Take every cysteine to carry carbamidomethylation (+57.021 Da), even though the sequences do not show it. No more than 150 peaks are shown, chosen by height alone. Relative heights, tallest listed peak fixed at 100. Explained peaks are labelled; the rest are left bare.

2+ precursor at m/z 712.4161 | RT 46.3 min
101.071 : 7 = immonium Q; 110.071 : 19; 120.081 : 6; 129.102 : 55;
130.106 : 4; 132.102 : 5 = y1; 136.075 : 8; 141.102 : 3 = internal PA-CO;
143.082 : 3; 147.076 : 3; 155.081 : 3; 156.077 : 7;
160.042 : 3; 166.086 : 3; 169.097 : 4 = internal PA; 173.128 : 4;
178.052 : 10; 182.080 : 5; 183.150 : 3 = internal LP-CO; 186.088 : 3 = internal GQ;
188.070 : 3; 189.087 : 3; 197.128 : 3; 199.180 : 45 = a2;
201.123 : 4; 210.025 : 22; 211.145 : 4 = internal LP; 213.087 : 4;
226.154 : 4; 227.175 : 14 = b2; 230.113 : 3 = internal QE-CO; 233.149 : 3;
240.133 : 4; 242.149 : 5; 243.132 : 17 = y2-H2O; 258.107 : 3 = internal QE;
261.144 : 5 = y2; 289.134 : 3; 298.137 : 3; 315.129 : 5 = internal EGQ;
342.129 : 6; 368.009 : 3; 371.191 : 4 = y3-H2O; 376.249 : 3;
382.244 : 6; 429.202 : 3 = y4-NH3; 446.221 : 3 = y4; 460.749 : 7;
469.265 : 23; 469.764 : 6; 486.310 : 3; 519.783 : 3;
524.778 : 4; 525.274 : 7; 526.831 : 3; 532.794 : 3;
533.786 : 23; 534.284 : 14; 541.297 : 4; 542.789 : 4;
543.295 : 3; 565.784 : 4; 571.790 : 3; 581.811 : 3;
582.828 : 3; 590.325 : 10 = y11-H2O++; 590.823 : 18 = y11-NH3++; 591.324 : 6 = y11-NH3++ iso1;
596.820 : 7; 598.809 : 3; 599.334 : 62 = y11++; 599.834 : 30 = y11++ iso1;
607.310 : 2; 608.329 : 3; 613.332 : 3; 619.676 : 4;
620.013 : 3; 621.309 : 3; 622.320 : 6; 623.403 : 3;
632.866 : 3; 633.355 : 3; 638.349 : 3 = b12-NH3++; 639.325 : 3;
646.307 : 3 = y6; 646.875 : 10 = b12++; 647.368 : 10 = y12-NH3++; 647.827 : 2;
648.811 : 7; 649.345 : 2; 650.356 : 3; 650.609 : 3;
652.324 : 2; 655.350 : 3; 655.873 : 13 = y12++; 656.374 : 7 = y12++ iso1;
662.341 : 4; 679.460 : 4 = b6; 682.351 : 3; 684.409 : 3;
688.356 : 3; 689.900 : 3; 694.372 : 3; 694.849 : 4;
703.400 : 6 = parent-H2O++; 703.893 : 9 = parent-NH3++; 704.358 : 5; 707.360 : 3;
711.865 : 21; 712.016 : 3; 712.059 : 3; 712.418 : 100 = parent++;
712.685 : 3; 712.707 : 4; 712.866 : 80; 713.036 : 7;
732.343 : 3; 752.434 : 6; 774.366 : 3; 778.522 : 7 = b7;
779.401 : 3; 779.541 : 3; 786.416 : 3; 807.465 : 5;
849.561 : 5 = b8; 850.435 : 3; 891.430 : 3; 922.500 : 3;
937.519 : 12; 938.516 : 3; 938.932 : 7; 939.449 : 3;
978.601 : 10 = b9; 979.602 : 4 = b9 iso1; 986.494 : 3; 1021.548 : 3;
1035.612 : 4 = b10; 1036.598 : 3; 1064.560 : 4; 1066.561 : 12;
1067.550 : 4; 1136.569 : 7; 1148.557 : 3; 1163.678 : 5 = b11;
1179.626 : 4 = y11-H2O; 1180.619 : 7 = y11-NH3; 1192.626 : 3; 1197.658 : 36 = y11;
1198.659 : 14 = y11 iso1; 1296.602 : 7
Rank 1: LLPARKVAEGQEL
Match confidence: 0.99
Elemental formula: C63H110N18O19; Monoisotopic mass: 1422.8195 Da; Error: -1.3 ppm; Matched intensity: 44%; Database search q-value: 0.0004; From protein: Delta(14)-sterol reductase TM7SF2 (TM7SF2, O76062); Residues: 78-90; Order not fixed by the main ion series: P3-K6

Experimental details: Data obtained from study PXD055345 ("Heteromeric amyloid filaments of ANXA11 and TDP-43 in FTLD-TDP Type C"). The biological material was derived from Homo sapiens. Conditions of this sample: material: prefrontal cortex, sarkosyl-insoluble filament extract; clinical group: FTLD-TDP type C; extract: sarkosyl-insoluble, chymotrypsin digest; fraction: 3. The sample was digested using chymotrypsin. MS instrument: Q Exactive Plus | fragmentation: HCD.